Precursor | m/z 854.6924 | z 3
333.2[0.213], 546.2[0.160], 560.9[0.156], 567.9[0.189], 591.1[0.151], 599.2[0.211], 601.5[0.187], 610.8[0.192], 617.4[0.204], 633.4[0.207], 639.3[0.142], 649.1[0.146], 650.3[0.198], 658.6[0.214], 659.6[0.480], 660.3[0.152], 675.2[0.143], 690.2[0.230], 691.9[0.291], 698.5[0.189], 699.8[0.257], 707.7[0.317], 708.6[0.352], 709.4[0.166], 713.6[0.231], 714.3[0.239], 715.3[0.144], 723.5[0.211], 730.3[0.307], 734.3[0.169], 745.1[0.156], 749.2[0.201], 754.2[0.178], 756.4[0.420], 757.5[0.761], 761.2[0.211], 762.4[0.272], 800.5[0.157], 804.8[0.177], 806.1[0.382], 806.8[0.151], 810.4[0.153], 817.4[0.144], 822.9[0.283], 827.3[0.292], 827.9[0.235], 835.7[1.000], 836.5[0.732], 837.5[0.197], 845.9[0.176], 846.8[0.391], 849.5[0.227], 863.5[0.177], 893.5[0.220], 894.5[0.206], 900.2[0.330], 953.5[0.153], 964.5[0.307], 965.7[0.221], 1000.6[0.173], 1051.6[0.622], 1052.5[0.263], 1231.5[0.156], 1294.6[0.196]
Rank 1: ETDEAAFEPDYNESDSESNVSVK
P(correct): 0.99
Monoisotopic mass: 2561.0565 Da; Matched intensity: 32%; Bond coverage: 11 of 22; From protein: E3 ubiquitin-protein ligase RBBP6 (RBBP6, Q7Z6E9); Location: 1631-1653; Taxon: Homo sapiens; Residues whose order the peaks leave open: E1-A6, P9-Y11, S18-V20, S21-K23
Annotated peaks: [(333.2, "y3"), (546.2, "b5 or y5"), (591.1, "y11(2+)"), (599.2, "b6-H2O"), (617.4, "b6"), (633.4, "y6"), (691.9, "b12(2+)"), (756.4, "b13(2+)"), (762.4, "y7"), (835.7, "y15(2+)"), (849.5, "y8"), (893.5, "b8"), (900.2, "y16(2+)"), (964.5, "y9"), (1051.6, "y10"), (1052.5, "y10 13C"), (1294.6, "y12")]

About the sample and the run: Sample origin: Homo sapiens. Conditions of this sample: strain: HEK293 Flp-In T-REx; material: centrosome-nucleus complexes; extract: streptavidin pull-down (BioID). Protease for the digest: trypsin. The peptide ions were fragmented by CID; the mass spectrometer was Orbitrap Fusion. Fragment masses are of low resolution, good to about 0.5 m/z.